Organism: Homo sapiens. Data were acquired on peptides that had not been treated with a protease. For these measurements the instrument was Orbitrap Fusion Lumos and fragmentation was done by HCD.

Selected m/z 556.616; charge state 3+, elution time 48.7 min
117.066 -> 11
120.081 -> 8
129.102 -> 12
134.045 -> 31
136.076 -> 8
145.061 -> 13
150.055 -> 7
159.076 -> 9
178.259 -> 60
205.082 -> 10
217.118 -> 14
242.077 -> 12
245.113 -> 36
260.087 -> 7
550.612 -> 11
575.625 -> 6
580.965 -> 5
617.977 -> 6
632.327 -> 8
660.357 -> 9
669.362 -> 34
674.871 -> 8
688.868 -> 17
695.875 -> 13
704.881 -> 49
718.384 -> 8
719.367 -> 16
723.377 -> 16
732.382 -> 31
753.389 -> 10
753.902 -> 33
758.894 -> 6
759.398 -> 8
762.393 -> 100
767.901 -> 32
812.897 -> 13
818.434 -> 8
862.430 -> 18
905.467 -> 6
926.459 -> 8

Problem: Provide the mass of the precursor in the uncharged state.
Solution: 1666.826 Da, which is the difference m/z − 1.00728 multiplied by 3.

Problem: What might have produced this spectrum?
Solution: GSDAYRLSVSRALSAD, 99%

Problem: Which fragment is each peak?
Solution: 134.05 = y1; 205.08 = y2; 719.37 = y7; 818.43 = y8; 905.47 = y9; 669.36 = y12++; 704.88 = y13++; 762.39 = y14++; 145.06 = b2; 260.09 = b3; 688.87 = b13++; 732.38 = b14++; 767.90 = b15++; 660.36 = y12-H2O++; 695.88 = y13-H2O++; 753.39 = y14-H2O++; 242.08 = b3-H2O; 723.38 = b14-H2O++; 758.89 = b15-H2O++; 117.07 = a2; 550.61 = precursor-H2O+++; 159.08 = internal SA; 136.08 = Imm-Y; 759.40 = b15-H2O++ isotope

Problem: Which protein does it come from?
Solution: Prostaglandin F2 receptor negative regulator (PTGFRN, Q9P2B2), residues 226 to 241.

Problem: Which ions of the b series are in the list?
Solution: b2, b3, b13, b14 and b15.